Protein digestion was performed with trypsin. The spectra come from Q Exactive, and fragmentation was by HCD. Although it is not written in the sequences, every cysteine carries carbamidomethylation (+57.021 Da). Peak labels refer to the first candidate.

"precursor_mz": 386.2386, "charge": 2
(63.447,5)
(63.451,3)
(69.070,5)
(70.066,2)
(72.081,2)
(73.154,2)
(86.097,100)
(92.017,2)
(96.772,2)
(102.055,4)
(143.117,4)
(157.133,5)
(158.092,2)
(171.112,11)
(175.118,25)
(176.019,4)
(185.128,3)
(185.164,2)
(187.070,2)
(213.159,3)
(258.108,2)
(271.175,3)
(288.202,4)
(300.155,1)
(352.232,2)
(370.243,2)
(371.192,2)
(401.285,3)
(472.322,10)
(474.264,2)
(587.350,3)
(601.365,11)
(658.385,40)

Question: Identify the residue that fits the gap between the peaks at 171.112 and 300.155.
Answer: The separation is 129.043, consistent with glutamate (E) at residue mass 129.043.

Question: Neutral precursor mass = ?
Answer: Subtract 1.00728 from the m/z and multiply the result by 2: 770.463 Da.

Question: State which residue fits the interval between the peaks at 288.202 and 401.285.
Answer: The separation is 113.083, consistent with leucine or isoleucine (L/I) at residue mass 113.084.

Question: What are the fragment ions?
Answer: 86.097 is imm L/I, 102.055 is imm E, 143.117 is a2, 157.133 is internal-AI-CO, 158.092 is y1-NH3, 171.112 is b2, 175.118 is y1, 185.128 is internal-AI, 187.070 is internal-GE, 258.108 is internal-GEA, 271.175 is y2-NH3, 288.202 is y2, 300.155 is b3, 371.192 is b4, 401.285 is y3, 472.322 is y4, 601.365 is y5, 658.385 is y6

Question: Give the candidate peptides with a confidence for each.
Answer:
- IGEAIIR: 99%